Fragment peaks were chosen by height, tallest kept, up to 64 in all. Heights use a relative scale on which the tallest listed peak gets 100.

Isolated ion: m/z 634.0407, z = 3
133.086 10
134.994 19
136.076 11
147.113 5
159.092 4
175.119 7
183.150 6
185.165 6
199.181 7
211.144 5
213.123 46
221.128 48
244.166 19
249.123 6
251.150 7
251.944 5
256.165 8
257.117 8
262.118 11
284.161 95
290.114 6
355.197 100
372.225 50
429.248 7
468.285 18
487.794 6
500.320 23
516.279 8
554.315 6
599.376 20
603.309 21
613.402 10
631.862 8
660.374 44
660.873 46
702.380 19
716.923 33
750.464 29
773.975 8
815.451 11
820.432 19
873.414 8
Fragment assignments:
147.113 → y1
372.225 → y4
500.320 → y5
613.402 → y6
750.464 → y7
631.862 → y12++
660.374 → y13++
716.923 → y14++
213.123 → b2
284.161 → b3
355.197 → b4
468.285 → b5
487.794 → y9-NH3++
256.165 → a3
251.150 → int IH
660.873 → y13++ isotope
Proposed peptides: {"[Formyl]-LAAAILGGVDQIHIKPGAK": "85%"}
Modifications: formylation on the N-terminus
Elemental formula: C86H146N24O24
Calculated monoisotopic mass: 1899.0942 Da
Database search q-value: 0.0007
Source protein: rRNA 2'-O-methyltransferase fibrillarin (Fbl, P35550)
Protein positions: 150-168
Organism: Mus musculus
Neutral mass: 1899.100 Da
Order not shown by the fragments: L1-A2, G8-I12, P16-A18

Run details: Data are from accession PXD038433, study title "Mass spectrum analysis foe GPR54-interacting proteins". organism=Mus musculus. Conditions of this sample: strain: RAW264.7; material: macrophage cell line whole-cell lysate; time: 20 minutes; extract: anti-Gpr54 immunoprecipitation, on-bead tryptic digest. Proteolytic enzyme: trypsin. Recorded with HCD fragmentation (instrument: Q Exactive).